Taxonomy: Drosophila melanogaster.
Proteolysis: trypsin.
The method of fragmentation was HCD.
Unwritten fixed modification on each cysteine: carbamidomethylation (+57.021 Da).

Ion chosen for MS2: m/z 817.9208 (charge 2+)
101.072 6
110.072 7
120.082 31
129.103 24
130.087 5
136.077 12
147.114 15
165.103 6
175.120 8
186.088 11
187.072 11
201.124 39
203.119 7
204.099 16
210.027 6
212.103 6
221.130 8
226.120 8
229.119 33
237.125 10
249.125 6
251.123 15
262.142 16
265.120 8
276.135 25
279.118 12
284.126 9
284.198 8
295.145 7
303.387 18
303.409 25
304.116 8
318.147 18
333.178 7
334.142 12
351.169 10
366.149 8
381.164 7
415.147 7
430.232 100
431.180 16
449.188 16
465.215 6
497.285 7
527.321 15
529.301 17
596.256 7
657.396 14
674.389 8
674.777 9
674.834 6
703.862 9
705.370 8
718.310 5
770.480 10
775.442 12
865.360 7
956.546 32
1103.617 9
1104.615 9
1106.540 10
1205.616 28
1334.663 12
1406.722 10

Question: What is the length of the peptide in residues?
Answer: 15 residues.

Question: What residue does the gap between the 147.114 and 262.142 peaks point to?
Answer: A gap of 115.028 fits aspartate (D), residue mass 115.027.

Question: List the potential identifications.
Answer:
* VESDTFGELKVPADK, 99%

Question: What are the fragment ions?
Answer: 120.082 -> F immonium | 129.103 -> y1-H2O | 130.087 -> y1-NH3 | 147.114 -> y1 | 187.072 -> internal GE | 201.124 -> a2 | 221.130 -> internal TF-CO | 229.119 -> b2 | 249.125 -> internal TF | 262.142 -> y2 | 284.126 -> internal PAD | 304.116 -> internal SDT | 333.178 -> y3 | 334.142 -> internal FGE | 430.232 -> y4 | 431.180 -> b4 | 529.301 -> y5 | 657.396 -> y6 | 703.862 -> y13 2+ | 718.310 -> b7-H2O | 770.480 -> y7 | 865.360 -> b8 | 956.546 -> y9 | 1103.617 -> y10 | 1104.615 -> y10 M+1 | 1106.540 -> b10 | 1205.616 -> b11 | 1406.722 -> y13

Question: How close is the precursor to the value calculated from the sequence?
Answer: The deviation from the calculated m/z of 817.9172 is +4.4 ppm.

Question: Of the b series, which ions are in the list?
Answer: b2, b4, b8, b10 and b11.

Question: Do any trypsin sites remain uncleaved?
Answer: Missed cleavage count: 1; located after K10.

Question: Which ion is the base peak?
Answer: You are looking at y4 at m/z 430.232, which corresponds to the last 4 residues (PADK), charge 1+.